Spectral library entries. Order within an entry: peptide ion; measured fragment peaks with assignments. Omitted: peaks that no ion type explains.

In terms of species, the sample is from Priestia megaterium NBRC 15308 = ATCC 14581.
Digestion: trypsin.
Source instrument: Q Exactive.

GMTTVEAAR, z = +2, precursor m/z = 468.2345
72.081/8141[V immonium] 74.061/2732[T immonium] 84.045/3207[E-H2O immonium] 102.055/554[E immonium] 104.053/2091[M immonium] 112.087/993[R-NH3 immonium] 158.092/7469[y1-NH3] 161.074/9999[a2] 175.120/4374[y1] 189.069/6522[b2]
246.155/1120[y2] 290.116/826[b3] 317.192/4331[y3] 428.226/898[y4-H2O] 446.235/9384[y4] 545.304/3852[y5]
How sure: very high, 99%

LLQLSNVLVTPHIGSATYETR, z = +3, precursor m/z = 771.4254
171.113/324[internal-IG] 175.119/679[y1] 185.164/390[internal-VL-CO] 186.123/550[internal-NV-CO] 199.180/3740[a2] 201.124/223[internal-LS] 202.082/1526[internal-SN] 207.123/568[internal-PH-CO] 213.160/582[internal-VL] 214.118/304[internal-NV]
214.155/520[internal-LQ-CO] 223.155/788[internal-HI-CO] 227.176/1551[b2] 235.119/2444[internal-PH] 242.150/1688[internal-LQ] 251.150/1014[internal-HI] 276.166/2273[y2] 296.197/240[internal-LVT-H2O] 301.151/1881[internal-SNV] 314.206/219[internal-LVT]
315.163/301[internal-LSN] 327.202/621[internal-NVL] 336.166/370[internal-TPH] 355.233/1181[b3] 414.235/1043[internal-LSNV] 657.829/374[y12-H2O^2] 669.318/400[y5] 740.356/571[y6] 827.394/804[y7] 866.401/240[y8-H2O]
884.410/7919[y8] 997.492/4150[y9] 1134.548/3015[y10] 1231.605/9999[y11] 1332.657/2951[y12] 1431.716/1042[y13]
How sure: very high, 99%

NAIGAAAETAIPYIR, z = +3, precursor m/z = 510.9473
115.087/258[internal-AA-CO] 129.066/368[internal-GA] 136.076/1391[Y immonium] 143.081/182[internal-AA] 145.097/177[internal-TA-CO] 155.081/475[internal-TA-H2O] 158.092/2214[a2] 159.093/186[a2 iso1] 173.092/233[internal-TA] 175.119/1621[y1]
186.087/1382[b2] 200.103/665[internal-GAA] 201.087/235[internal-AE] 233.128/1017[internal-PY-CO] 242.149/218[internal-AIG] 261.124/1855[internal-PY] 271.142/382[internal-GAAA] 271.175/463[a3] 282.143/641[b3-NH3] 288.203/614[y2]
299.171/995[b3] 313.188/171[internal-AIGA] 374.207/511[internal-IPY] 410.202/170[b5-NH3] 434.239/207[y3-NH3] 451.265/905[y3] 481.242/414[b6-NH3] 498.268/241[b6] 531.292/1082[y4-NH3] 548.319/9999[y4]
552.277/377[b7-NH3] 661.404/1104[y5] 732.439/651[y6] 833.483/598[y7] 1015.555/224[y9-H2O]
How sure: very high, 99%

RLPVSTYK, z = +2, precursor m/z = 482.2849
70.066/1432[P immonium] 72.081/581[V immonium] 74.061/1427[T immonium] 84.081/9999[K-NH3 immonium] 86.097/1112[L/I immonium] 101.107/380[K immonium] 112.087/345[R-NH3 immonium] 129.102/7368[y1-H2O] 130.086/5833[y1-NH3] 136.076/8883[Y immonium]
147.113/4669[y1] 242.197/506[a2] 253.167/430[b2-NH3] 270.192/718[b2] 284.161/426[internal-PVS] 292.164/436[y2-H2O] 293.145/357[y2-NH3] 310.175/1299[y2] 438.319/917[a4] 466.314/1194[b4]
535.332/1573[b5-H2O] 553.346/736[b5] 626.397/1150[a6] 636.381/1410[b6-H2O] 654.391/1272[b6] 789.461/1162[a7] 817.450/430[b7] 963.562/1534[parent]
How sure: very high, 99%

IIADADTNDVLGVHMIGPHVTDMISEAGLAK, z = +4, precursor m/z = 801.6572
227.175/9901[b2] 230.077/1030[internal-ND] 235.119/1138[internal-PH] 258.107/1398[internal-ADA] 269.105/2536[internal-HM] 288.119/1410[internal-ADT] 294.156/2391[internal-GVH] 300.156/1148[internal-IAD] 302.098/1449[internal-DAD] 329.145/1500[internal-NDV]
331.124/3169[internal-DTN] 331.233/1224[y3] 373.134/1247[internal-ADAD] 388.255/3691[y4] 407.239/1191[internal-LGVH] 425.196/3171[internal-GVHM] 446.151/2047[internal-DTND] 459.292/4853[y5] 588.335/953[y6] 675.369/4907[y7]
788.451/1936[y8] 919.493/4257[y9] 1034.518/2517[y10] 1135.566/9999[y11] 1138.093/1125[y22^2] 1234.633/3388[y12] 1371.691/2406[y13] 1468.745/4311[y14] 1525.769/8944[y15] 1638.848/4921[y16]
1769.894/4318[y17] 1906.947/8495[y18] 2063.039/7431[y20] 2176.132/7968[y21]
How sure: very high, 99%